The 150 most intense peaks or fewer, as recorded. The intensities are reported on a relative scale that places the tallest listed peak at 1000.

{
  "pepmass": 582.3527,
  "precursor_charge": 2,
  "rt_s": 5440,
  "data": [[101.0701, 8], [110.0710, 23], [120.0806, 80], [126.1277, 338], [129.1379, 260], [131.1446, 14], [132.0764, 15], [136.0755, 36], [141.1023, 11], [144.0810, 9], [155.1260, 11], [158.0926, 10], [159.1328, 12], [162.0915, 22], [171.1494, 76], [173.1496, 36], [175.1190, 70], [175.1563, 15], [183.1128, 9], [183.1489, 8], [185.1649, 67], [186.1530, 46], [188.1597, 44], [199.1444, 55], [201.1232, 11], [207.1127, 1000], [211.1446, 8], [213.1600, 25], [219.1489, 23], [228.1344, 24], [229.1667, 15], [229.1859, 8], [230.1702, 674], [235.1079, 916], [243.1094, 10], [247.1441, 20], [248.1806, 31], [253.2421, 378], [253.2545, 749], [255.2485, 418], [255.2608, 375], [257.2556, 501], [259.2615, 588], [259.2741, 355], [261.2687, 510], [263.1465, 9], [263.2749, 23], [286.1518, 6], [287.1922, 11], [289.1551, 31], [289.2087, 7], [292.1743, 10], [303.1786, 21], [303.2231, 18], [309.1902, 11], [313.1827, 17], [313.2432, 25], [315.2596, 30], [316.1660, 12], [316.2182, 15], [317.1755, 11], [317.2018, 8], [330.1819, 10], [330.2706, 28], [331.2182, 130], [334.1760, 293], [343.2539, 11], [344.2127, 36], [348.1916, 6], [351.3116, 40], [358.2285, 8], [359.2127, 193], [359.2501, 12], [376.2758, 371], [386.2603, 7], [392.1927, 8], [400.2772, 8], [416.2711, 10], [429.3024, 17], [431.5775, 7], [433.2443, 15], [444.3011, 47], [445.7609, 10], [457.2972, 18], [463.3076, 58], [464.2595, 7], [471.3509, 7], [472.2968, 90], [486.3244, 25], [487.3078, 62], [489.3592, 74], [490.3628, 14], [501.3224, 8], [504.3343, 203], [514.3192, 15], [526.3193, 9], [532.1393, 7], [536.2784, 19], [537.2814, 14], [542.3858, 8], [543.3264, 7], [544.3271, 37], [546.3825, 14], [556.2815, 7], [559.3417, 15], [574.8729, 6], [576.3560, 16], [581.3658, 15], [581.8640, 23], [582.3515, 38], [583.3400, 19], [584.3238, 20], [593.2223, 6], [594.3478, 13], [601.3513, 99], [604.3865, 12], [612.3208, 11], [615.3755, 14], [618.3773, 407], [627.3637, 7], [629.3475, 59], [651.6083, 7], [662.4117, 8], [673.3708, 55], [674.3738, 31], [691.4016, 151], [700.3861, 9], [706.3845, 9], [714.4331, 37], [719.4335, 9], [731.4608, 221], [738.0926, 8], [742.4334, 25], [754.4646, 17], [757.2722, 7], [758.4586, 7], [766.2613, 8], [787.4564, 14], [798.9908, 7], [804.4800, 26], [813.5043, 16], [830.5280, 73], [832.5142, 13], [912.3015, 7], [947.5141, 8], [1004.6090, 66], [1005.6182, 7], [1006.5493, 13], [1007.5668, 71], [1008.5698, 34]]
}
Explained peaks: 376.28 is y1; 504.33 is y2; 618.38 is y3; 731.46 is y4; 830.53 is y5; 235.11 is b2; 334.18 is b3; 433.24 is b4; 359.25 is y1-NH3; 486.32 is y2-H2O; 487.31 is y2-NH3; 601.35 is y3-NH3; 714.43 is y4-NH3; 813.50 is y5-NH3; 316.17 is b3-H2O; 207.11 is a2; 582.35 is precursor^2; 101.07 is immonium Q; 120.08 is immonium F; 230.17 is whole tag; 126.13 is reporter ion; 129.14 is reporter ion; 131.14 is reporter ion
Leading candidate: SFVVINQK[TMT6plex] [very high]
PTMs: a TMT 6/10/11-plex tag on K8
Theoretical neutral mass: 1162.6913 Da
Precursor mass error: -0.4 ppm
Cleavages seen: 6 of 7
Source protein: T-complex protein 1 subunit zeta (MGAL_10B007667, A0A8B6F9J1)
Location: 288-295
Precursor neutral mass: 1162.691 Da
Order not shown by the fragments: S1-F2

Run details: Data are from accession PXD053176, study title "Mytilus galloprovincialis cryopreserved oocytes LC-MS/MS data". Sample from Mytilus galloprovincialis. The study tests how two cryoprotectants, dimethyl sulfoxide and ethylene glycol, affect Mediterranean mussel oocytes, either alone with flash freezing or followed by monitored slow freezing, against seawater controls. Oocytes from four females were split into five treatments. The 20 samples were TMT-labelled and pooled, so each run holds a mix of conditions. Sample conditions: material: oocytes; multiplexed conditions: seawater control, DMSO 1.5 M, ethylene glycol 1.5 M, each cryoprotectant with flash freezing or monitored slow freezing; fraction: 5. Proteins were cut into peptides with trypsin. The peptides were measured on LTQ Orbitrap Elite.